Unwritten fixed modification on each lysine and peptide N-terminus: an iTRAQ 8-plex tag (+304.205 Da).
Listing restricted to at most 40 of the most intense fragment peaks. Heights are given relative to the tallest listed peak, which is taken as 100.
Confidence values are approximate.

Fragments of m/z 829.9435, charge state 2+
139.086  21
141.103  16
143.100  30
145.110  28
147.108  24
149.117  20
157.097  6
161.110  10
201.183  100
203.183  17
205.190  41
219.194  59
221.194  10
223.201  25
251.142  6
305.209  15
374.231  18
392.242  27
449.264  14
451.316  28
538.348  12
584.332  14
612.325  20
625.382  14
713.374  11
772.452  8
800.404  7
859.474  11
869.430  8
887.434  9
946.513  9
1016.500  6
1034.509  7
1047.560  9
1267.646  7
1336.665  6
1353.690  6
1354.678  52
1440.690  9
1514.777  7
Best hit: SGYTSSFSSK (99%)
Elemental formula: C59[13C]14H115N17[15N]2O24
Monoisotopic mass: 1657.8773 Da
Bonds covered: 9 of 9
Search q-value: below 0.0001
Neutral mass: 1657.872 Da
Order not shown by the fragments: none
Interpreted peaks:
mz,ion
451.316,y1
392.242,b1
612.325,b3
305.209,intact tag
449.264,b2
584.332,a3
625.382,y3
538.348,y2
713.374,b4
859.474,y5
1047.560,y7
946.513,y6
887.434,b6
869.430,b6-H2O
772.452,y4
1034.509,b7
1267.646,y9
800.404,b5
1016.500,b7-H2O

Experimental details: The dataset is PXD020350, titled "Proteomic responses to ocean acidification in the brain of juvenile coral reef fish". Organism of origin: Acanthochromis polyacanthus. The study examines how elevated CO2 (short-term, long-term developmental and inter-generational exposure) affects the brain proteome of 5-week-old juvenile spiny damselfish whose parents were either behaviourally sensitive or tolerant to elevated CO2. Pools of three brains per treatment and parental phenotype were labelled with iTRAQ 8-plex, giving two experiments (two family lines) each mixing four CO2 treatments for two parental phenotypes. Sample details: material: whole brain; time: juvenile, 5 weeks old; extract: protein, tryptic peptides, SCX fractionated; mixed channels: control and elevated CO2 (short-term, long-term, inter-generational) for sensitive and tolerant parental phenotypes. Peptides were produced with trypsin as the protease. Instrument of acquisition: Q Exactive HF.